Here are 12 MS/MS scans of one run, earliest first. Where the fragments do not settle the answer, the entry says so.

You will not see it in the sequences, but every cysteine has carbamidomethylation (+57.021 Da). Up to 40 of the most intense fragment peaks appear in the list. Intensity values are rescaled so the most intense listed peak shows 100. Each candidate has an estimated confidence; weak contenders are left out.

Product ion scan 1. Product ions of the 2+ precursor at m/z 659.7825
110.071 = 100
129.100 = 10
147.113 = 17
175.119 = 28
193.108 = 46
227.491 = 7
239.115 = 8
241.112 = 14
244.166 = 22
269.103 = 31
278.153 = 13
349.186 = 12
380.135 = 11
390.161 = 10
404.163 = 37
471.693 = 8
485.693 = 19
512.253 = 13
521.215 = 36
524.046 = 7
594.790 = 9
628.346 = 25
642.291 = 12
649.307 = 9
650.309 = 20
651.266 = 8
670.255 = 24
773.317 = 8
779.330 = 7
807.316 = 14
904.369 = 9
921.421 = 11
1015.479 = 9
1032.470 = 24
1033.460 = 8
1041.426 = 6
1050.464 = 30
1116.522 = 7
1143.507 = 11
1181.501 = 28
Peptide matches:
  HMETGNHYAMK | 99%
Formula: C55H83N17O17S2 | Explained intensity: 64% | Measured neutral mass: 1317.550 Da
Explained peaks:
110.071 = 100 imm(H)
129.100 = 10 y1-H2O
147.113 = 17 y1
175.119 = 28 ?
193.108 = 46 ?
227.491 = 7 ?
239.115 = 8 ?
241.112 = 14 a2
244.166 = 22 ?
269.103 = 31 b2
278.153 = 13 y2
349.186 = 12 y3
380.135 = 11 b3-H2O
390.161 = 10 ?
404.163 = 37 b7^2
471.693 = 8 ?
485.693 = 19 b8^2
512.253 = 13 y4
521.215 = 36 b9^2
524.046 = 7 ?
594.790 = 9 ?
628.346 = 25 ?
642.291 = 12 ?
649.307 = 9 y5
650.309 = 20 ?
651.266 = 8 parent-NH3^2
670.255 = 24 b6
773.317 = 8 ?
779.330 = 7 ?
807.316 = 14 b7
904.369 = 9 ?
921.421 = 11 y8
1015.479 = 9 ?
1032.470 = 24 y9-H2O
1033.460 = 8 ?
1041.426 = 6 b9
1050.464 = 30 y9
1116.522 = 7 ?
1143.507 = 11 ?
1181.501 = 28 y10

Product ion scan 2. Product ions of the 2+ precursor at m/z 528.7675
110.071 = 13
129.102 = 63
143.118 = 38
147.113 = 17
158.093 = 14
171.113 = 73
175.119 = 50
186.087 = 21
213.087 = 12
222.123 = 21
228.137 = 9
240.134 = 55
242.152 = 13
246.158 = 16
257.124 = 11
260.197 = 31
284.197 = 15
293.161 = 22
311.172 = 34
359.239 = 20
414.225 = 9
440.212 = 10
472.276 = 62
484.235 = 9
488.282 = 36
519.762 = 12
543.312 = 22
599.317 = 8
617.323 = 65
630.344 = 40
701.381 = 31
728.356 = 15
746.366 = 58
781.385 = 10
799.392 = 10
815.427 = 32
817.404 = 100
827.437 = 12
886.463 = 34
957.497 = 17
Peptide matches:
  [Gln->pyro-Glu]-QKAEEELAR | 99%
Formula: C44H73N13O17 | Explained intensity: 48% | Measured neutral mass: 1055.520 Da
Explained peaks:
110.071 = 13 ?
129.102 = 63 ?
143.118 = 38 ?
147.113 = 17 ?
158.093 = 14 y1-NH3
171.113 = 73 ?
175.119 = 50 y1
186.087 = 21 ?
213.087 = 12 ?
222.123 = 21 b2-H2O
228.137 = 9 ?
240.134 = 55 b2
242.152 = 13 ?
246.158 = 16 y2
257.124 = 11 ?
260.197 = 31 ?
284.197 = 15 ?
293.161 = 22 b3-H2O
311.172 = 34 b3
359.239 = 20 y3
414.225 = 9 ?
440.212 = 10 b4
472.276 = 62 ?
484.235 = 9 ?
488.282 = 36 y4
519.762 = 12 parent-H2O^2
543.312 = 22 ?
599.317 = 8 y5-H2O
617.323 = 65 y5
630.344 = 40 ?
701.381 = 31 ?
728.356 = 15 y6-H2O
746.366 = 58 y6
781.385 = 10 ?
799.392 = 10 y7-H2O
815.427 = 32 ?
817.404 = 100 y7
827.437 = 12 ?
886.463 = 34 ?
957.497 = 17 ?

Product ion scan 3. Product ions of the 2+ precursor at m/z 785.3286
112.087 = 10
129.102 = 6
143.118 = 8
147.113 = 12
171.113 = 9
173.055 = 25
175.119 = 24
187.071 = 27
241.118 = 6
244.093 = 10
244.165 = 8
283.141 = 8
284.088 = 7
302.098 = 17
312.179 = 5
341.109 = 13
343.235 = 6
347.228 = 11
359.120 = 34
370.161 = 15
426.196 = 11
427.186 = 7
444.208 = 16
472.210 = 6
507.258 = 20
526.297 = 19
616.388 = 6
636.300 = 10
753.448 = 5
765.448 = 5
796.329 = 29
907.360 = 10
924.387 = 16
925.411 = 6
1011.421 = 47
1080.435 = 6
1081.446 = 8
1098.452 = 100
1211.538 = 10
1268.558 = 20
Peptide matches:
  DGEGLSSQCECSIK | 99%
Formula: C60H100N18O27S2 | Explained intensity: 72% | Measured neutral mass: 1568.643 Da
Explained peaks:
112.087 = 10 ?
129.102 = 6 y1-H2O
143.118 = 8 GL-CO internal
147.113 = 12 y1
171.113 = 9 GL internal
173.055 = 25 b2
175.119 = 24 ?
187.071 = 27 GE internal
241.118 = 6 ?
244.093 = 10 GEG internal
244.165 = 8 ?
283.141 = 8 ?
284.088 = 7 b3-H2O
302.098 = 17 b3
312.179 = 5 ?
341.109 = 13 b4-H2O
343.235 = 6 ?
347.228 = 11 y3
359.120 = 34 b4
370.161 = 15 ?
426.196 = 11 ?
427.186 = 7 ?
444.208 = 16 ?
472.210 = 6 ?
507.258 = 20 y4
526.297 = 19 ?
616.388 = 6 ?
636.300 = 10 y5
753.448 = 5 ?
765.448 = 5 ?
796.329 = 29 y6
907.360 = 10 y7-NH3
924.387 = 16 y7
925.411 = 6 ?
1011.421 = 47 y8
1080.435 = 6 y9-H2O
1081.446 = 8 ?
1098.452 = 100 y9
1211.538 = 10 y10
1268.558 = 20 y11

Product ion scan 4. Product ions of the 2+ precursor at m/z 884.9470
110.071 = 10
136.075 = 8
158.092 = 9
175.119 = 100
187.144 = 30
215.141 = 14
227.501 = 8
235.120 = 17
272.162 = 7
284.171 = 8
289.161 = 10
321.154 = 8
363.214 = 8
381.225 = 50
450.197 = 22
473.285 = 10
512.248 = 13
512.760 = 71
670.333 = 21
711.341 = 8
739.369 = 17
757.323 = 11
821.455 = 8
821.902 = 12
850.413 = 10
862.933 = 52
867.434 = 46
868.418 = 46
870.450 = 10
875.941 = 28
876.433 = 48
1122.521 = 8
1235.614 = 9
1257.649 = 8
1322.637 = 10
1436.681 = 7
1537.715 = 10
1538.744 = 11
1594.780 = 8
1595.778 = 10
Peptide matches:
  TLTNSLDREQVSSYR | 99%
Formula: C73H121N23O28 | Explained intensity: 61% | Measured neutral mass: 1767.879 Da
Explained peaks:
110.071 = 10 ?
136.075 = 8 imm(Y)
158.092 = 9 y1-NH3
175.119 = 100 y1
187.144 = 30 a2
215.141 = 14 b2
227.501 = 8 ?
235.120 = 17 ?
272.162 = 7 ?
284.171 = 8 ?
289.161 = 10 ?
321.154 = 8 y2-NH3
363.214 = 8 ?
381.225 = 50 ?
450.197 = 22 ?
473.285 = 10 ?
512.248 = 13 y4
512.760 = 71 y8^2
670.333 = 21 y11^2
711.341 = 8 ?
739.369 = 17 y6
757.323 = 11 ?
821.455 = 8 ?
821.902 = 12 ?
850.413 = 10 y7-H2O
862.933 = 52 ?
867.434 = 46 ?
868.418 = 46 y7
870.450 = 10 ?
875.941 = 28 parent-H2O^2
876.433 = 48 parent-NH3^2
1122.521 = 8 y9-NH3
1235.614 = 9 y10-NH3
1257.649 = 8 b11
1322.637 = 10 y11-NH3
1436.681 = 7 y12-NH3
1537.715 = 10 y13-NH3
1538.744 = 11 ?
1594.780 = 8 b14
1595.778 = 10 b14 iso1

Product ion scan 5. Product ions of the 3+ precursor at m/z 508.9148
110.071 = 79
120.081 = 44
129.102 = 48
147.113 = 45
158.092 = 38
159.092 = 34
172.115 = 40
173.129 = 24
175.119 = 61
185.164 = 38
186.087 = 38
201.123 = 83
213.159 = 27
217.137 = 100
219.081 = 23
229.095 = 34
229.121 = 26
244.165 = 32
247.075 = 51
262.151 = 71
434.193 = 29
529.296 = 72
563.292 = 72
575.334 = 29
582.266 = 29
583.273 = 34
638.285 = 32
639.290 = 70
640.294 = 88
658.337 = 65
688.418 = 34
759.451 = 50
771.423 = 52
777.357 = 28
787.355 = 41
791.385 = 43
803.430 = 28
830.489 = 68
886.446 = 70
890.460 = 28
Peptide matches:
  MIDIEACAHTVHK | 60%
  KACLKDGSDTNSTK | 10%
Measured neutral mass: 1523.723 Da
Explained peaks under the best match:
110.071 = 79 imm(H)
120.081 = 44 ?
129.102 = 48 y1-H2O
147.113 = 45 y1
158.092 = 38 ?
159.092 = 34 ?
172.115 = 40 ?
173.129 = 24 ?
175.119 = 61 ?
185.164 = 38 ?
186.087 = 38 ?
201.123 = 83 ?
213.159 = 27 ?
217.137 = 100 a2
219.081 = 23 ?
229.095 = 34 ?
229.121 = 26 ?
244.165 = 32 ?
247.075 = 51 ?
262.151 = 71 ?
434.193 = 29 ?
529.296 = 72 ?
563.292 = 72 ?
575.334 = 29 ?
582.266 = 29 ?
583.273 = 34 ?
638.285 = 32 ?
639.290 = 70 ?
640.294 = 88 ?
658.337 = 65 ?
688.418 = 34 ?
759.451 = 50 ?
771.423 = 52 ?
777.357 = 28 ?
787.355 = 41 ?
791.385 = 43 ?
803.430 = 28 ?
830.489 = 68 ?
886.446 = 70 ?
890.460 = 28 ?
Likely also present: MDIEGPEVK, 2+, precursor 509.25. Ions: 247.075: b2, 529.296: y5, 658.337: y6, 771.423: y7, 886.446: y8

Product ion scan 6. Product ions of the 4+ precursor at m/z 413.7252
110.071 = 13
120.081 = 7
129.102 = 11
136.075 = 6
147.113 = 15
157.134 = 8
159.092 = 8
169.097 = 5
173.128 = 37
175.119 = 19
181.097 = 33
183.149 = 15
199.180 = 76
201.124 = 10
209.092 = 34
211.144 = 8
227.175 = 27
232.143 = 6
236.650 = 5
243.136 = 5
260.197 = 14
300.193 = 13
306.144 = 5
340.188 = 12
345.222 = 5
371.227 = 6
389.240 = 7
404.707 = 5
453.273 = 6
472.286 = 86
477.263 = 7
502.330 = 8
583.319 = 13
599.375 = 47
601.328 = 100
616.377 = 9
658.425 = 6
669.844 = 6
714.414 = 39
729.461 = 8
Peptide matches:
  SLLANAEGDREVHIK | 90%
Formula: C70H118N22O24 | Explained intensity: 15% | Measured neutral mass: 1650.872 Da
Explained peaks:
110.071 = 13 imm(H)
120.081 = 7 ?
129.102 = 11 y1-H2O
136.075 = 6 ?
147.113 = 15 y1
157.134 = 8 ?
159.092 = 8 ?
169.097 = 5 ?
173.128 = 37 a2
175.119 = 19 ?
181.097 = 33 ?
183.149 = 15 ?
199.180 = 76 ?
201.124 = 10 b2
209.092 = 34 ?
211.144 = 8 ?
227.175 = 27 ?
232.143 = 6 ?
236.650 = 5 ?
243.136 = 5 ?
260.197 = 14 y2
300.193 = 13 ?
306.144 = 5 ?
340.188 = 12 ?
345.222 = 5 ?
371.227 = 6 ?
389.240 = 7 ?
404.707 = 5 ?
453.273 = 6 ?
472.286 = 86 ?
477.263 = 7 y8^2
502.330 = 8 ?
583.319 = 13 ?
599.375 = 47 ?
601.328 = 100 ?
616.377 = 9 ?
658.425 = 6 ?
669.844 = 6 y12^2
714.414 = 39 ?
729.461 = 8 ?

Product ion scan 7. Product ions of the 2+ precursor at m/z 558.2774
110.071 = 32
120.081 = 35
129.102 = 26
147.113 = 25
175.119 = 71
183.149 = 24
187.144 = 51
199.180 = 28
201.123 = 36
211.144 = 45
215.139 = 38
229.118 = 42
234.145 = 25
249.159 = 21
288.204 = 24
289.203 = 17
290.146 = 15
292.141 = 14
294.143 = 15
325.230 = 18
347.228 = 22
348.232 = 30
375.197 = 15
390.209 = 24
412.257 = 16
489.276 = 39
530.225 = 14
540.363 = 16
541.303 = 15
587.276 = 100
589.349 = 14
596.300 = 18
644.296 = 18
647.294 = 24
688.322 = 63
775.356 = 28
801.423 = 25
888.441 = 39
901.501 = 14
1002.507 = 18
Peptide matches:
  MSSTIFSTGGK | 60%
  CGPGRREGAR | 10%
Measured neutral mass: 1114.540 Da
Explained peaks under the best match:
110.071 = 32 ?
120.081 = 35 imm(F)
129.102 = 26 y1-H2O
147.113 = 25 y1
175.119 = 71 ?
183.149 = 24 ?
187.144 = 51 ?
199.180 = 28 ?
201.123 = 36 ?
211.144 = 45 ?
215.139 = 38 ?
229.118 = 42 ?
234.145 = 25 ?
249.159 = 21 ?
288.204 = 24 ?
289.203 = 17 ?
290.146 = 15 y6-NH3^2
292.141 = 14 ?
294.143 = 15 ?
325.230 = 18 ?
347.228 = 22 ?
348.232 = 30 ?
375.197 = 15 ?
390.209 = 24 ?
412.257 = 16 ?
489.276 = 39 ?
530.225 = 14 ?
540.363 = 16 ?
541.303 = 15 ?
587.276 = 100 ?
589.349 = 14 ?
596.300 = 18 y6
644.296 = 18 ?
647.294 = 24 ?
688.322 = 63 ?
775.356 = 28 ?
801.423 = 25 ?
888.441 = 39 ?
901.501 = 14 ?
1002.507 = 18 ?

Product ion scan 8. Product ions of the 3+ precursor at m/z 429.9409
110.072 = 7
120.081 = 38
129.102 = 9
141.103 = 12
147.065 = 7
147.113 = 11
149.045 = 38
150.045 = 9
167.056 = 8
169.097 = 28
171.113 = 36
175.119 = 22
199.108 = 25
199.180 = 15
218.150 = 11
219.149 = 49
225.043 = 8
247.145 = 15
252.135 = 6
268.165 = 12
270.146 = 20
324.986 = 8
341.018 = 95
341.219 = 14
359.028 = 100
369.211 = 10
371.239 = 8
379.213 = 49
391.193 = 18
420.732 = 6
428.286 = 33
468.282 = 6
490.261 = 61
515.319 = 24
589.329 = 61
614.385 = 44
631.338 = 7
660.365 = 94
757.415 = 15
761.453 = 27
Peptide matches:
  LLPPTSIPKPPK | 60%
Measured neutral mass: 1286.801 Da
Explained peaks:
110.072 = 7 ?
120.081 = 38 ?
129.102 = 9 y1-H2O
141.103 = 12 ?
147.065 = 7 ?
147.113 = 11 y1
149.045 = 38 ?
150.045 = 9 ?
167.056 = 8 ?
169.097 = 28 ?
171.113 = 36 y3^2
175.119 = 22 ?
199.108 = 25 ?
199.180 = 15 a2
218.150 = 11 ?
219.149 = 49 ?
225.043 = 8 ?
247.145 = 15 ?
252.135 = 6 ?
268.165 = 12 ?
270.146 = 20 ?
324.986 = 8 ?
341.018 = 95 ?
341.219 = 14 y3
359.028 = 100 ?
369.211 = 10 ?
371.239 = 8 ?
379.213 = 49 ?
391.193 = 18 ?
420.732 = 6 ?
428.286 = 33 ?
468.282 = 6 ?
490.261 = 61 ?
515.319 = 24 ?
589.329 = 61 ?
614.385 = 44 ?
631.338 = 7 ?
660.365 = 94 ?
757.415 = 15 ?
761.453 = 27 ?

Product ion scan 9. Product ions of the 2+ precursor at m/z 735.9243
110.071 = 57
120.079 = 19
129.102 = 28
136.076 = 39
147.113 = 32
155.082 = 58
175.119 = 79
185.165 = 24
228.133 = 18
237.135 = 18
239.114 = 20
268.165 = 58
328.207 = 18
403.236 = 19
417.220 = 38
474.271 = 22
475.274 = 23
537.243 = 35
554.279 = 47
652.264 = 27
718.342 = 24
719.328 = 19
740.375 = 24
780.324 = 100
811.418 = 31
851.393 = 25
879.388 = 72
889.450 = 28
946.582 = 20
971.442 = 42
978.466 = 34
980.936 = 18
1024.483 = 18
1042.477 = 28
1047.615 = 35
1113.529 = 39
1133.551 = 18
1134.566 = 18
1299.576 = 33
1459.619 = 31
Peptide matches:
  GKTHTLLQQFGLK | 90%
Formula: C67H111N19O18 | Explained intensity: 14% | Measured neutral mass: 1469.834 Da
Explained peaks:
110.071 = 57 imm(H)
120.079 = 19 imm(F)
129.102 = 28 y1-H2O
136.076 = 39 ?
147.113 = 32 y1
155.082 = 58 ?
175.119 = 79 ?
185.165 = 24 ?
228.133 = 18 ?
237.135 = 18 ?
239.114 = 20 ?
268.165 = 58 ?
328.207 = 18 ?
403.236 = 19 ?
417.220 = 38 ?
474.271 = 22 ?
475.274 = 23 ?
537.243 = 35 ?
554.279 = 47 ?
652.264 = 27 ?
718.342 = 24 ?
719.328 = 19 ?
740.375 = 24 ?
780.324 = 100 ?
811.418 = 31 ?
851.393 = 25 ?
879.388 = 72 ?
889.450 = 28 ?
946.582 = 20 y8
971.442 = 42 ?
978.466 = 34 ?
980.936 = 18 ?
1024.483 = 18 ?
1042.477 = 28 ?
1047.615 = 35 y9
1113.529 = 39 ?
1133.551 = 18 ?
1134.566 = 18 ?
1299.576 = 33 ?
1459.619 = 31 ?

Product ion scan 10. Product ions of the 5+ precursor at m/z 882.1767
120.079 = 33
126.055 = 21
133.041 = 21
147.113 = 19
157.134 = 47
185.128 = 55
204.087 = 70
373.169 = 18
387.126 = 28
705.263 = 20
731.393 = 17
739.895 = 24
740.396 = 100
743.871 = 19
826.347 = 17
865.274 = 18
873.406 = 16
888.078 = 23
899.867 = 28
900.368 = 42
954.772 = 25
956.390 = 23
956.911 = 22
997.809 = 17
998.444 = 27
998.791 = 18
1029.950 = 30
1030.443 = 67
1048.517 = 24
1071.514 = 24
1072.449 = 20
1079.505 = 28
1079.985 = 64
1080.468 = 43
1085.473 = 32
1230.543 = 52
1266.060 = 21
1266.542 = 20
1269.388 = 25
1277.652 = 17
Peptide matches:
  CPEFGNCCEDFESLCGHEGFSHSSDAITKEELQSVSEK | 90%
Formula: C182H272N50O70S4 | Explained intensity: 22% | Measured neutral mass: 4405.847 Da
Explained peaks:
120.079 = 33 imm(F)
126.055 = 21 ?
133.041 = 21 a1
147.113 = 19 y1
157.134 = 47 ?
185.128 = 55 ?
204.087 = 70 ?
373.169 = 18 ?
387.126 = 28 b3
705.263 = 20 b6
731.393 = 17 y13^2
739.895 = 24 ?
740.396 = 100 ?
743.871 = 19 ?
826.347 = 17 ?
865.274 = 18 ?
873.406 = 16 ?
888.078 = 23 y24^3
899.867 = 28 ?
900.368 = 42 ?
954.772 = 25 y26^3
956.390 = 23 ?
956.911 = 22 ?
997.809 = 17 y27^3
998.444 = 27 ?
998.791 = 18 ?
1029.950 = 30 ?
1030.443 = 67 ?
1048.517 = 24 y9
1071.514 = 24 ?
1072.449 = 20 ?
1079.505 = 28 ?
1079.985 = 64 ?
1080.468 = 43 ?
1085.473 = 32 ?
1230.543 = 52 ?
1266.060 = 21 ?
1266.542 = 20 ?
1269.388 = 25 b10
1277.652 = 17 y11

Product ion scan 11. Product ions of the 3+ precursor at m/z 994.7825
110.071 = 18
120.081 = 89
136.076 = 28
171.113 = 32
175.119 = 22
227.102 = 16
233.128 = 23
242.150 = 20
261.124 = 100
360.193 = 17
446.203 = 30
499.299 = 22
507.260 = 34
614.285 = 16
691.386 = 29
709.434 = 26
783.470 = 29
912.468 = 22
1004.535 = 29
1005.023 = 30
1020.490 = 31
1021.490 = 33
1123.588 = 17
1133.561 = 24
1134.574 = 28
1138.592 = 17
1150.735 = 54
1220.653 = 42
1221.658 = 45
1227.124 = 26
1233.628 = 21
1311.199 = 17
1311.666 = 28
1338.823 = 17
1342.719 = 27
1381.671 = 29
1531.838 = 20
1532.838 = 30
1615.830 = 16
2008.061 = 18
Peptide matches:
  VAAPEGYDCYFDNVGGEFSNVAITQMK | 60%
Measured neutral mass: 2981.326 Da
Explained peaks:
110.071 = 18 ?
120.081 = 89 imm(F)
136.076 = 28 imm(Y)
171.113 = 32 b2
175.119 = 22 ?
227.102 = 16 ?
233.128 = 23 ?
242.150 = 20 b3
261.124 = 100 y2-NH3
360.193 = 17 ?
446.203 = 30 ?
499.299 = 22 ?
507.260 = 34 y4
614.285 = 16 ?
691.386 = 29 y6
709.434 = 26 ?
783.470 = 29 ?
912.468 = 22 ?
1004.535 = 29 ?
1005.023 = 30 ?
1020.490 = 31 ?
1021.490 = 33 ?
1123.588 = 17 ?
1133.561 = 24 ?
1134.574 = 28 ?
1138.592 = 17 y10
1150.735 = 54 ?
1220.653 = 42 ?
1221.658 = 45 ?
1227.124 = 26 ?
1233.628 = 21 ?
1311.199 = 17 ?
1311.666 = 28 ?
1338.823 = 17 ?
1342.719 = 27 ?
1381.671 = 29 y13
1531.838 = 20 ?
1532.838 = 30 ?
1615.830 = 16 ?
2008.061 = 18 ?

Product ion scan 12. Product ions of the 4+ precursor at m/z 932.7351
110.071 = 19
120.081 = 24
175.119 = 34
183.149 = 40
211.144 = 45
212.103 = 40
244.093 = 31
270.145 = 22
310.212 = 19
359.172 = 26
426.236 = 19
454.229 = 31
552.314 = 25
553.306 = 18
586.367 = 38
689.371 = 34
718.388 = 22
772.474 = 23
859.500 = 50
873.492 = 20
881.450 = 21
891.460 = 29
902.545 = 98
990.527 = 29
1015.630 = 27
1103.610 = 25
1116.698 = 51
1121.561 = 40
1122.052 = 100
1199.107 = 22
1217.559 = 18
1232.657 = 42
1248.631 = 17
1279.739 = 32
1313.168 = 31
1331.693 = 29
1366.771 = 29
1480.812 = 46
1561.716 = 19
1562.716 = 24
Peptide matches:
  ELATLQQQSPEHSLTHPELSVAVEMLSSVALINR | 60%
Measured neutral mass: 3726.911 Da
Explained peaks:
110.071 = 19 imm(H)
120.081 = 24 ?
175.119 = 34 y1
183.149 = 40 ?
211.144 = 45 ?
212.103 = 40 ?
244.093 = 31 ?
270.145 = 22 ?
310.212 = 19 ?
359.172 = 26 ?
426.236 = 19 ?
454.229 = 31 ?
552.314 = 25 y10^2
553.306 = 18 ?
586.367 = 38 y5
689.371 = 34 ?
718.388 = 22 ?
772.474 = 23 y7
859.500 = 50 y8
873.492 = 20 ?
881.450 = 21 ?
891.460 = 29 ?
902.545 = 98 ?
990.527 = 29 ?
1015.630 = 27 ?
1103.610 = 25 y10
1116.698 = 51 ?
1121.561 = 40 ?
1122.052 = 100 ?
1199.107 = 22 b22^2
1217.559 = 18 ?
1232.657 = 42 y11
1248.631 = 17 b23^2
1279.739 = 32 ?
1313.168 = 31 b24^2
1331.693 = 29 ?
1366.771 = 29 ?
1480.812 = 46 ?
1561.716 = 19 ?
1562.716 = 24 ?

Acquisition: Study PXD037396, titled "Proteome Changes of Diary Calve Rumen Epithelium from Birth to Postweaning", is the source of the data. This sample is of Bos taurus origin. The proteins underwent trypsin digestion. Fragmentation was carried out by HCD, with Q Exactive HF as the instrument.